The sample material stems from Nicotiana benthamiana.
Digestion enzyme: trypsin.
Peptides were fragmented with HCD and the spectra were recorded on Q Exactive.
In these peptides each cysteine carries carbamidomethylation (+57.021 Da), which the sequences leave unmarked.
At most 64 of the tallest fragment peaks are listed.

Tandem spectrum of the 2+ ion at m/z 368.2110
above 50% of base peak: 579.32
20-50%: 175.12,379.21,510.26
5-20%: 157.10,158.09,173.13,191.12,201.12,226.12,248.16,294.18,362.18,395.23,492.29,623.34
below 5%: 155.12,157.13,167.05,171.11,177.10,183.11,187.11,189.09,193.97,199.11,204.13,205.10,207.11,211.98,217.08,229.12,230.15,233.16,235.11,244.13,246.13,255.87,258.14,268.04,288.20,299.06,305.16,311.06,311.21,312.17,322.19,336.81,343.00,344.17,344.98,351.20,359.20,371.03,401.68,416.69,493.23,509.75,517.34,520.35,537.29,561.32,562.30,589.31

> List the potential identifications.
GVSLGFR (high)

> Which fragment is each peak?
157.10 b2; 158.09 y1-NH3; 171.11 int LG; 173.13 int SL-CO; 175.12 y1; 177.10 int GF-CO; 183.11 int SL-H2O; 187.11 int VS; 201.12 int SL; 205.10 int GF; 226.12 b3-H2O; 244.13 b3; 258.14 int SLG; 305.16 y2-NH3; 322.19 y2; 359.20 precursor-H2O²⁺; 362.18 y3-NH3; 379.21 y3; 492.29 y4; 561.32 y5-H2O; 562.30 y5-NH3; 579.32 y5

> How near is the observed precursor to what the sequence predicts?
Since the calculated m/z is 368.2110, the error works out to -0.1 ppm.

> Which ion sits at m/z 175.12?
The signal at m/z 175.12 corresponds to y1, namely the last residue (R), charge 1+.

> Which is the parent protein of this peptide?
Uncharacterized protein LOC104246167 isoform X1 (LOC104246167, A0A1U7YE49, Nicotiana sylvestris), residues 69 to 75; the same sequence is also encoded elsewhere (other genes: 2).

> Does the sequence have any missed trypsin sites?
None.